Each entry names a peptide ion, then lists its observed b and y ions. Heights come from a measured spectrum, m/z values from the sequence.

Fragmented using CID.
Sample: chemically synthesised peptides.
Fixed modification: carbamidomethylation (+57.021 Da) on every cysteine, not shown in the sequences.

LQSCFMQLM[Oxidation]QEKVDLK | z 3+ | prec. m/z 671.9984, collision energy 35
242.150 0.05 b2; 260.197 0.06 y2; 301.697 0.01 y5 2+; 329.182 0.01 b3; 366.219 0.01 y6 2+; 375.224 0.01 y3; 430.248 0.01 y7 2+; 474.292 0.01 y4; 489.213 0.01 b4; 503.766 0.01 y8 2+
560.308 0.01 y9 2+; 602.387 0.01 y5; 624.337 0.01 y10 2+; 636.281 0.01 b5; 689.857 0.03 y11 2+; 731.430 0.01 y6; 763.391 0.04 y12 2+; 767.321 0.01 b6; 770.852 0.01 b12 2+; 820.386 0.01 b13 2+
843.407 0.11 y13 2+; 859.488 0.01 y7; 877.899 0.21 b14 2+; 886.923 1.00 y14 2+; 895.380 0.01 b7; 934.441 0.01 b15 2+; 950.952 0.03 y15 2+; 1006.524 0.01 y8; 1008.464 0.01 b8; 1119.608 0.01 y9
1155.500 0.01 b9; 1247.666 0.01 y10; 1283.558 0.01 b10; 1378.707 0.01 y11; 1412.601 0.01 b11; 1525.775 0.01 y12; 1540.696 0.01 b12

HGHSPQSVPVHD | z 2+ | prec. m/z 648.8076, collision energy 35
195.088 0.10 b2; 271.104 0.30 y2; 327.166 0.01 y6 2+; 332.147 0.03 b3; 366.165 0.01 b7 2+; 370.172 0.03 y3; 391.196 0.01 y7 2+; 415.699 0.04 b8 2+; 419.179 0.03 b4; 464.225 0.03 b9 2+
467.225 1.00 y4; 483.238 0.10 y9 2+; 513.759 0.09 b10 2+; 516.231 0.04 b5; 551.767 0.24 y10 2+; 566.293 0.12 y5; 580.278 0.25 y11 2+; 582.289 0.40 b11 2+; 653.325 0.01 y6; 731.322 0.05 b7
781.384 0.03 y7; 830.390 0.84 b8; 878.437 0.26 y8; 927.443 0.02 b9; 965.469 0.18 y9; 1026.512 0.30 b10; 1102.528 0.13 y10; 1159.549 0.01 y11; 1163.570 0.01 b11

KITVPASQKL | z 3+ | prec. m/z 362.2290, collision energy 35
132.102 0.06 y1; 172.121 0.01 b3 2+; 221.655 0.01 b4 2+; 238.147 0.10 y4 2+; 242.186 0.02 b2; 260.197 0.02 y2; 270.181 0.49 b5 2+; 305.700 0.28 b6 2+; 322.192 1.00 y6 2+; 343.234 0.11 b3
349.216 0.06 b7 2+; 388.255 0.06 y3; 413.245 0.01 b8 2+; 422.250 0.01 y8 2+; 442.302 0.89 b4; 475.287 0.41 y4; 477.293 0.19 b9 2+; 539.355 0.01 b5; 546.325 0.14 y5; 610.392 0.07 b6
643.377 0.03 y6; 697.424 0.01 b7; 742.446 0.01 y7; 825.483 0.01 b8

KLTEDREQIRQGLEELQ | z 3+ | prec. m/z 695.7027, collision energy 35
242.186 0.01 b2; 260.160 0.02 y2; 294.155 0.01 b5 2+; 343.234 0.01 b3; 372.206 0.01 b6 2+; 389.203 0.01 y3; 436.727 0.01 b7 2+; 472.277 0.01 b4; 486.759 0.01 y8 2+; 500.757 0.01 b8 2+
518.246 0.01 y4; 543.301 0.01 y9 2+; 557.299 0.01 b9 2+; 587.304 0.02 b5; 607.330 0.01 y10 2+; 631.330 0.01 y5; 635.349 0.02 b10 2+; 671.852 0.01 y11 2+; 688.351 0.01 y6; 699.378 0.01 b11 2+
727.889 0.01 b12 2+; 743.405 0.01 b6; 749.902 0.03 y12 2+; 784.431 0.02 b13 2+; 807.416 0.04 y13 2+; 816.410 0.01 y7; 848.952 0.12 b14 2+; 871.937 0.02 y14 2+; 872.447 0.02 b7; 913.474 0.53 b15 2+
922.461 0.28 y15 2+; 970.016 1.00 b16 2+; 972.511 0.02 y8; 979.003 0.35 y16 2+; 1000.506 0.01 b8; 1085.595 0.01 y9; 1113.590 0.01 b9; 1213.654 0.01 y10; 1269.691 0.01 b10; 1342.696 0.01 y11

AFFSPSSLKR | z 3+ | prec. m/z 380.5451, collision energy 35
175.119 0.01 y1; 208.653 0.01 y3 2+; 219.113 0.23 b2; 252.169 0.01 y4 2+; 295.685 0.01 y5 2+; 303.214 0.01 y2; 344.211 0.04 y6 2+; 366.181 0.02 b3; 387.727 0.08 y7 2+; 416.298 0.01 y3
453.213 0.01 b4; 461.261 1.00 y8 2+; 483.258 0.01 b9 2+; 503.330 0.01 y4; 534.795 0.04 y9 2+; 550.266 0.01 b5; 590.362 0.01 y5; 687.415 0.01 y6; 724.330 0.01 b7; 774.447 0.01 y7
837.414 0.01 b8

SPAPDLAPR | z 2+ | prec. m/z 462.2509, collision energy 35
228.650 0.04 y4 2+; 343.209 0.27 y3; 353.182 0.02 b4; 370.208 1.00 y7 2+; 456.293 0.07 y4; 468.209 0.08 b5; 571.320 0.36 y5; 581.293 0.06 b6; 652.330 0.04 b7; 668.373 0.78 y6
739.410 0.55 y7; 749.383 0.01 b8; 836.462 0.01 y8